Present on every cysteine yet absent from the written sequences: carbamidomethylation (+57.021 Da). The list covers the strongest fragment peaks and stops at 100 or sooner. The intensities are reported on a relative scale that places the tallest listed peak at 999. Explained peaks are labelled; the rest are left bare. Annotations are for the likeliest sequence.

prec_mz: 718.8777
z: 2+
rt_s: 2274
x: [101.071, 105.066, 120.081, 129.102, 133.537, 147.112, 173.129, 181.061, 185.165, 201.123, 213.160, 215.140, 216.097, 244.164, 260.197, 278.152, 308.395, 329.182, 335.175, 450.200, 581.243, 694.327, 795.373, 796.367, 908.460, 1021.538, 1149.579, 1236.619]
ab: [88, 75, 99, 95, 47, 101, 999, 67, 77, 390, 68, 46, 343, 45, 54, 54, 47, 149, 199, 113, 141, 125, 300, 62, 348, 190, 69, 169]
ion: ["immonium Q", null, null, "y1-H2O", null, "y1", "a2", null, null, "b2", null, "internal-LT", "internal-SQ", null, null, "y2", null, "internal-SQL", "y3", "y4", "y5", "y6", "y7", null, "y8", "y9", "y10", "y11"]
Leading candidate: TVSQLLTLMDGMK (confidence 99%)
Modified residues: none
Formula: C61H109N15O20S2
Calculated monoisotopic mass: 1435.7415 Da
Error: -0.4 ppm
Bonds covered: 11 of 12
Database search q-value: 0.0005
From protein: Transitional endoplasmic reticulum ATPase (H312_01968, A0A059F104)
Residues: 327-339
Organism: Anncaliia algerae
Neutral mass: 1435.741 Da

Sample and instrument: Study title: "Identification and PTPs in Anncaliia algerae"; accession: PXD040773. Sample: Anncaliia algerae. Experimental condition: material: purified polar tubes from germinated spores; extract: sequential extract: 2.5% SDS, then 2.5% SDS with 100 mM DTT. Digestion of the proteins employed trypsin. Instrument: Q Exactive HF; fragmentation: HCD.